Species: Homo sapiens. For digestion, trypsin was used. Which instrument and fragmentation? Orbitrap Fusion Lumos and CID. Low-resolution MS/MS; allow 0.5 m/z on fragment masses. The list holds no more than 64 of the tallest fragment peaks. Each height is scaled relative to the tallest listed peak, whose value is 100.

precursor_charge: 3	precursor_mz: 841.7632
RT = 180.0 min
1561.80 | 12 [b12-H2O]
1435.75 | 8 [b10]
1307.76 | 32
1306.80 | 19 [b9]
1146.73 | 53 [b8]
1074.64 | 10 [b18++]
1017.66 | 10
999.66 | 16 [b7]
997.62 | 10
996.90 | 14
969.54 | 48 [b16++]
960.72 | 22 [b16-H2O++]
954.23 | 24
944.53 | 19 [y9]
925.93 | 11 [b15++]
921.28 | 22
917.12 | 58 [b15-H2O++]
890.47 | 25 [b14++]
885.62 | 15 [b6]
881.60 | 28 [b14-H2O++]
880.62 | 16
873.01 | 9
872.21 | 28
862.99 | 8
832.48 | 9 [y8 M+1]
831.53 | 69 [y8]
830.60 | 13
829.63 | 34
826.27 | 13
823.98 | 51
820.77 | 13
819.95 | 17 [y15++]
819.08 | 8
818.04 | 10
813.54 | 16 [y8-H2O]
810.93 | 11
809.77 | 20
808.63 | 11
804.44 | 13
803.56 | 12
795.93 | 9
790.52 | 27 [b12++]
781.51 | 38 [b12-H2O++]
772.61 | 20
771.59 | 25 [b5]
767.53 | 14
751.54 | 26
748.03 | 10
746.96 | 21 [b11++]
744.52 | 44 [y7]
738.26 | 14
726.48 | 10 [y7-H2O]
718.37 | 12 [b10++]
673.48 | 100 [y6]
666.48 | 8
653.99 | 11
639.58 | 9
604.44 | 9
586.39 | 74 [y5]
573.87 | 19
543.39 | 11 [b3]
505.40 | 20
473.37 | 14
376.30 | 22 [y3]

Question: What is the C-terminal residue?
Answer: R (arginine).

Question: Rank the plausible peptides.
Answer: (tmt)-LSIDINNFC(cam)EGSISASPLNSR (secure, 99%)

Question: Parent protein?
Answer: E3 ubiquitin-protein ligase RNF168 (RNF168, Q8IYW5), residues 182 to 202.

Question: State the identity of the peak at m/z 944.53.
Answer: The annotation at m/z 944.53 is y9, which stands for the last 9 residues (ISASPLNSR), charge 1+.

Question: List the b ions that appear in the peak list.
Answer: b3, b5, b6, b7, b8, b9, b10, b11, b12, b14, b15, b16 and b18.